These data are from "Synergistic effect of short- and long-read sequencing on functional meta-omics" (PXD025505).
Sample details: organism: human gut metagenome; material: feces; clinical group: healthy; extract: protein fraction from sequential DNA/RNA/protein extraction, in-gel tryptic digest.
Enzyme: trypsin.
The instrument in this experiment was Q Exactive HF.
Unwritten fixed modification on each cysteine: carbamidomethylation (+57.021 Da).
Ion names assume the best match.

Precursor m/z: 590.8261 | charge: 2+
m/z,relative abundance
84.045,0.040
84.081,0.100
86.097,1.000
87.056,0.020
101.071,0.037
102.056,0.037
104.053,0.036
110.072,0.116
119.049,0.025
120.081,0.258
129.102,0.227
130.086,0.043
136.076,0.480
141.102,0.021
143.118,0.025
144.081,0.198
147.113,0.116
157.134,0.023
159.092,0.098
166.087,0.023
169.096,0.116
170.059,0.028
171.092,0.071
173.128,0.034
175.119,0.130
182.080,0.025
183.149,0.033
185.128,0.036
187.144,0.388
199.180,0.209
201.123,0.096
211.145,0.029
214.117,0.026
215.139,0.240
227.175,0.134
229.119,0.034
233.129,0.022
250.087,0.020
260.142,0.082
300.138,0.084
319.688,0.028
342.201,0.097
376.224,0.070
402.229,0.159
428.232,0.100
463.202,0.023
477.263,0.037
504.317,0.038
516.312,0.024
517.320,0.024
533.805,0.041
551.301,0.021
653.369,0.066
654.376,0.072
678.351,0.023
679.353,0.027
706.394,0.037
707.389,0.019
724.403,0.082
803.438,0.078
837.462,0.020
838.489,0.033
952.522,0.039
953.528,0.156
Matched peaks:
y_1: 166.087
y_3: 376.224
y_4: 504.317
y_6: 706.394
y_7: 803.438
y_7(2+): 402.229
b_2: 215.139
a_2: 187.144
int. PA-CO: 141.102
int. PA: 169.096
int. PL-CO: 183.149
int. PL: 211.145
int. MK: 260.142
int. PAM: 300.138
int. PAMK: 428.232
int. YPAM: 463.202
immonium K-NH3: 84.081
immonium L/I: 86.097
immonium M: 104.053
immonium F: 120.081
immonium Y: 136.076
First choice: TLYPAMKPLF, 0.98
Mods: none | Molecular formula: C58H89N11O13S | Precursor mass error: +1.2 ppm | Intensity explained: 56% | Precursor neutral mass: 1179.638 Da | Order not fixed by the main ion series: T1-L2, A5-M6, P8-L9